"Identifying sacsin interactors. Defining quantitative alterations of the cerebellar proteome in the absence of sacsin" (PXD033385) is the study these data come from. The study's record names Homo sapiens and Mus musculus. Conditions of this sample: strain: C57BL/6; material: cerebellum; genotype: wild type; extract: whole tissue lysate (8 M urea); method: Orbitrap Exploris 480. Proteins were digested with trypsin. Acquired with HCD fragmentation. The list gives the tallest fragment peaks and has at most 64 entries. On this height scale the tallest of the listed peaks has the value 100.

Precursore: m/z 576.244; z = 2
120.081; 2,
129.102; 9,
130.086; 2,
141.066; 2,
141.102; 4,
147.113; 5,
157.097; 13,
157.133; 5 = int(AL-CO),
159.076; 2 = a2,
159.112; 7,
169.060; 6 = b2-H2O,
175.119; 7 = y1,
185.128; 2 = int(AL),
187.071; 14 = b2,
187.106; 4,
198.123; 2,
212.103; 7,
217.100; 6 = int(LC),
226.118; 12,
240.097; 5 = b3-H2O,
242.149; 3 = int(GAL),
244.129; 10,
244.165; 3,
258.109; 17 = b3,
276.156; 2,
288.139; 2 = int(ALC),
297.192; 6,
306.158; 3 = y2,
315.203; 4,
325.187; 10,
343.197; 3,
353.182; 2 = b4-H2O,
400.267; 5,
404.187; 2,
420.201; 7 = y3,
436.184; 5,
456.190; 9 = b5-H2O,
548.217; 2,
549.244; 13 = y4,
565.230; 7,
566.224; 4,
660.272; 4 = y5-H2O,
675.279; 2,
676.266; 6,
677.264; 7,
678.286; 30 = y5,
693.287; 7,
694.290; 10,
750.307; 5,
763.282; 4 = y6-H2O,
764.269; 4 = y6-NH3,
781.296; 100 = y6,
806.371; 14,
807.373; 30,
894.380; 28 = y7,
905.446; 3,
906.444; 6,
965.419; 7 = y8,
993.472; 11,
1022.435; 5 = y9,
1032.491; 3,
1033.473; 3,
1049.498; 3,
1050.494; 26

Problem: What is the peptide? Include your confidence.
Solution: EGALCEENMR
Confidence: 0.99

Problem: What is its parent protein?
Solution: Elongation factor 2 (EEF2, P13639, Homo sapiens), residues 689 to 698 (not unique: other genes encoding it, 1).

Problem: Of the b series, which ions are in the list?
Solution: b2 and b3.

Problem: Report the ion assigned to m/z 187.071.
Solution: m/z: 187.071 | Ion: b2 | Description: the first 2 residues (EG), charge 1+